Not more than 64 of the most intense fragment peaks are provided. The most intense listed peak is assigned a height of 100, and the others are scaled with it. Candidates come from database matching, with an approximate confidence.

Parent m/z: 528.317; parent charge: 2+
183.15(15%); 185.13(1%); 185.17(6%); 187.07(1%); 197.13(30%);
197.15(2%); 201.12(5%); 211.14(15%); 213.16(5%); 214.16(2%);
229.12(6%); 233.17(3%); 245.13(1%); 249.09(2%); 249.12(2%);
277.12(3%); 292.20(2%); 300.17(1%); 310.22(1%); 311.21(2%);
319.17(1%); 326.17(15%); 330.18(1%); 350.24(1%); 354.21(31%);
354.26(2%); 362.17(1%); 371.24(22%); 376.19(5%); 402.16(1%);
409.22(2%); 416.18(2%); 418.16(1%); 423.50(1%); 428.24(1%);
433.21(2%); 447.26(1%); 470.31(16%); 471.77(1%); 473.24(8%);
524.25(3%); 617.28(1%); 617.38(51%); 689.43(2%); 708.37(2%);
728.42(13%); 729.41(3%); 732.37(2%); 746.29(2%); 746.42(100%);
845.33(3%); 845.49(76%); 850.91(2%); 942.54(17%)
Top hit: LPVEFVPVR, probability 0.99
Mods: none
Formula: C51H82N12O12
Calculated monoisotopic mass: 1054.6175 Da
Bonds covered: 6 of 8
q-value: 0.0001
Neutral mass: 1054.619 Da
Residues the ladder does not order: P7-R9
Peak annotations: a(2)+ = 183.15, PV internal = 197.13, VE-CO internal = 201.12, b(2)+ = 211.14, VE internal = 229.12, EF-CO internal = 249.12, EF internal = 277.12, b(3)-H2O+ = 292.20, b(3)+ = 310.22, PVE internal = 326.17, y(3)-NH3+ = 354.21, y(3)+ = 371.24, VEF internal = 376.19, y(4)+ = 470.31, y(8)++ = 471.77, PVEF internal = 473.24, y(5)+ = 617.38, y(6)-H2O+ = 728.42, y(6)+ = 746.42, y(7)+ = 845.49, y(8)+ = 942.54

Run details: The sample: organism: Escherichia coli prey with Bdellovibrio bacteriovorus predator; strain: B. bacteriovorus HD100 Δbd0875 on E. coli S17-1; material: empty bdelloplasts enriched by Percoll gradient; genotype: predator deletion of bd0875 (MIDAS adhesin). Enzyme: trypsin. Precursors were fragmented using HCD; instrument: Q Exactive.